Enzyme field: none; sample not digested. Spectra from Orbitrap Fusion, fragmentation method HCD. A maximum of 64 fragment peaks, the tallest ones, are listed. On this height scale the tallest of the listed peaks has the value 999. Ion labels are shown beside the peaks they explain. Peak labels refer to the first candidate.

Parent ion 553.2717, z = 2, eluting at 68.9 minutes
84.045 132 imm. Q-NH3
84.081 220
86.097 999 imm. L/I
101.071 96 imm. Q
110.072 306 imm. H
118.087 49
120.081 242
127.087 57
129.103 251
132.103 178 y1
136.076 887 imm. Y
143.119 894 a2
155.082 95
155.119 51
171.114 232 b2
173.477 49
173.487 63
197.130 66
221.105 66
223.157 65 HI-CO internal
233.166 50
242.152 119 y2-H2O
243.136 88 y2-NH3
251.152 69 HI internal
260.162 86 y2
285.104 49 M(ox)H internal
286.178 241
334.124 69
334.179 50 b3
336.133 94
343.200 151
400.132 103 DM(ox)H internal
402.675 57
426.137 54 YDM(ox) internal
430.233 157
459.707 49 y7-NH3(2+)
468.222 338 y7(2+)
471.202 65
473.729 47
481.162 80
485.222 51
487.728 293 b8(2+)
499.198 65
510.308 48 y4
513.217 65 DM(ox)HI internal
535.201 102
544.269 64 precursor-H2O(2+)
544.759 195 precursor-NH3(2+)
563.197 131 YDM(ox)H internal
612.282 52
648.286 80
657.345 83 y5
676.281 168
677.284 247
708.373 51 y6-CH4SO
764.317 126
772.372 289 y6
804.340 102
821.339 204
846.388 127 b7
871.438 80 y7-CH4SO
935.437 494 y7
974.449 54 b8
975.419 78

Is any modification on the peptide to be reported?
Yes, oxidation on M5.

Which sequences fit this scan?
GLYDM(ox)HIQL
Estimated probability: 99%